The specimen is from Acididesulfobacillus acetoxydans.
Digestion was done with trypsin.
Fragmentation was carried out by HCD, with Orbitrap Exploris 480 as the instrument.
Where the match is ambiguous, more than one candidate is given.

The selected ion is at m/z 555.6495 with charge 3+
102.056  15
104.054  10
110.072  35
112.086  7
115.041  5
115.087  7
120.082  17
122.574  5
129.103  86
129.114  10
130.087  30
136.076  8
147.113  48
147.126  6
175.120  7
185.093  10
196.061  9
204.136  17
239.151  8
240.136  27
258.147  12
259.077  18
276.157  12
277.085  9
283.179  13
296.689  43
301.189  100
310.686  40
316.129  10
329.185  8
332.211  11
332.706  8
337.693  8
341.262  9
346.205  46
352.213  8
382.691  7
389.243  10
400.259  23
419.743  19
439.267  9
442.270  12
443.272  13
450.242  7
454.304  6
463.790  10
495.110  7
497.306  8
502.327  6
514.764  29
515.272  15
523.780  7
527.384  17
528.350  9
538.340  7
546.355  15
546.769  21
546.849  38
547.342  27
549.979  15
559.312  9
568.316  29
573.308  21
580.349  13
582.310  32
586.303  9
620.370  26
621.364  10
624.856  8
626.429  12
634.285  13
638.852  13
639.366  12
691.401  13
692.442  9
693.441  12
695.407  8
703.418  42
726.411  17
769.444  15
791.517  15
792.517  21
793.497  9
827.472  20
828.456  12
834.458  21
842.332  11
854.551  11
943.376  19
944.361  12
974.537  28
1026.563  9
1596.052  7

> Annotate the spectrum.
102.056  immonium E
110.072  immonium H
112.086  immonium R-NH3
120.082  immonium F
129.103  y1-H2O
129.114  immonium R
130.087  y1-NH3
147.113  y1
258.147  y2-H2O
276.157  y2
310.686  b5++
337.693  b6-NH3++
341.262  a3
346.205  b6++
389.243  y3
419.743  b7++
502.327  y4
549.979  precursor-NH3+++
573.308  b10-H2O++
582.310  b10++
620.370  b5
621.364  y5-H2O
638.852  b11++
691.401  b6
695.407  b12++
726.411  y6
827.472  y7
974.537  y8
1026.563  b9

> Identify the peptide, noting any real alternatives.
IVRNHAFTSHILEK (firm)

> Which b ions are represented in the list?
b5, b6, b7, b9, b10, b11 and b12.